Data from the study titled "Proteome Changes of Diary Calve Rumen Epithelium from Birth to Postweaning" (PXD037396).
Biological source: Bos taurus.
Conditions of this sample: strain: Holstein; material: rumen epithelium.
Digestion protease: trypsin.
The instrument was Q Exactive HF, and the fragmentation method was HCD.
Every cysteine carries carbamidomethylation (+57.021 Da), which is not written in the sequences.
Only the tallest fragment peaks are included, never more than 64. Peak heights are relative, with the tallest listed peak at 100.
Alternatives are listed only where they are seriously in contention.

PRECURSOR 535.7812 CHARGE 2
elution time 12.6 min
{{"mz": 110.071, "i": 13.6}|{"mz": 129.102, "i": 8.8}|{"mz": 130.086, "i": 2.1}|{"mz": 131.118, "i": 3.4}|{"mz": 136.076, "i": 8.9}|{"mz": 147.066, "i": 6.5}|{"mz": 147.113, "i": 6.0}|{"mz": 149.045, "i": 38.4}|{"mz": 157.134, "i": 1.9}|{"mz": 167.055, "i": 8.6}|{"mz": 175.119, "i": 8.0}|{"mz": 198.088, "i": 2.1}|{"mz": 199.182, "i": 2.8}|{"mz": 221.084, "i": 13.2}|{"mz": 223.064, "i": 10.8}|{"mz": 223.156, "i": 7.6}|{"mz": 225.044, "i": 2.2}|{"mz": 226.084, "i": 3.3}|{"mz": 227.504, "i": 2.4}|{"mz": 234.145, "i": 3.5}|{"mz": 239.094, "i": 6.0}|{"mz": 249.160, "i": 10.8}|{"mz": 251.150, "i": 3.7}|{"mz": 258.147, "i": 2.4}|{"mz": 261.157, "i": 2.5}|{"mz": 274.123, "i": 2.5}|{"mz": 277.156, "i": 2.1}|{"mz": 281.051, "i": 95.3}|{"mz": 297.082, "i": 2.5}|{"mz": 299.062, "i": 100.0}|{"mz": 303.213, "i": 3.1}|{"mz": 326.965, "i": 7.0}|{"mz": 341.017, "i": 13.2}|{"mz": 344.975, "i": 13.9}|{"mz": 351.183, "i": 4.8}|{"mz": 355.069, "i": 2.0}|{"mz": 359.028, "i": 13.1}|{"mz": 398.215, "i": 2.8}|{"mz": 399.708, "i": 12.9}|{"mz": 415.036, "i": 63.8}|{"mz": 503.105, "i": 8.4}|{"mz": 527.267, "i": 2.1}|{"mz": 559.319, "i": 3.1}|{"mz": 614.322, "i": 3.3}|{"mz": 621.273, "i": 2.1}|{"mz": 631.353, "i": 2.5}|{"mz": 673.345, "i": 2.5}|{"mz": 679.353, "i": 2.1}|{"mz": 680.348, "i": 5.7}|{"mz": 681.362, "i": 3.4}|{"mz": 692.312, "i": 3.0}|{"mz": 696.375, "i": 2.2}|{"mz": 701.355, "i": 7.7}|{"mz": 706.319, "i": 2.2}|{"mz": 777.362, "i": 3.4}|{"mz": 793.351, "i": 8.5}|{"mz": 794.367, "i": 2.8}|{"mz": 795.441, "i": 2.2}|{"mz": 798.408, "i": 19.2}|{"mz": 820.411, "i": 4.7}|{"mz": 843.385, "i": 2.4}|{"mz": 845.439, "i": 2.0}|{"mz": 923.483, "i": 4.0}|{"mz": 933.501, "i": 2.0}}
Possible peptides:
1. HIFFQHGGK - 90%
Mods: none | Calculated monoisotopic mass: 1069.5457 Da | Error: +2.0 ppm | Intensity explained: 9% | Bonds covered: 6 of 8 | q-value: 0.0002 | Protein match: F-box only protein 6 (FBXO6, Q3SX24) | Taxon: Bos taurus
Peak labels: 110.07 = Imm-H, 129.10 = y1-H2O, 130.09 = y1-NH3, 147.11 = y1, 223.16 = a2, 251.15 = b2, 261.16 = y3, 398.22 = b3, 527.27 = parent-NH3(2+), 673.35 = b5, 820.41 = y7, 933.50 = y8